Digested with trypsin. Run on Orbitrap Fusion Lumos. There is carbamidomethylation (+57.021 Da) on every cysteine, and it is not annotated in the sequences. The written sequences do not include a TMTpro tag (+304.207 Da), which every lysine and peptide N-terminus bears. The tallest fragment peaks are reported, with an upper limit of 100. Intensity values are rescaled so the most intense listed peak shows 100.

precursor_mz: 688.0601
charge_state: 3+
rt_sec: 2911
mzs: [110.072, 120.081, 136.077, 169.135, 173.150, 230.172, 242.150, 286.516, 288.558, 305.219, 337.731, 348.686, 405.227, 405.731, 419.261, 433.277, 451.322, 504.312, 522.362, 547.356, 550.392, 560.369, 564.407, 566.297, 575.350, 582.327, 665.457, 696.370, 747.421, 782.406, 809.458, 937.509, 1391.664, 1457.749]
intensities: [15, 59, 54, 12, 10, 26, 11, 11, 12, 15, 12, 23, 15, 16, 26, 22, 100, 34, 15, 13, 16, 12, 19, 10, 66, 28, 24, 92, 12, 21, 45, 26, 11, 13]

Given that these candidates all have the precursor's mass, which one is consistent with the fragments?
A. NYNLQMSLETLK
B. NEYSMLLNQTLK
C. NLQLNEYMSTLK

Option A.

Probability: 0.99
Annotation: 451.32: y1 | 564.41: y2 | 665.46: y3 | 419.26: b1 | 582.33: b2 | 696.37: b3 | 809.46: b4 | 937.51: b5 | 242.15: internal LQ | 136.08: imm(Y) | 305.22: intact tag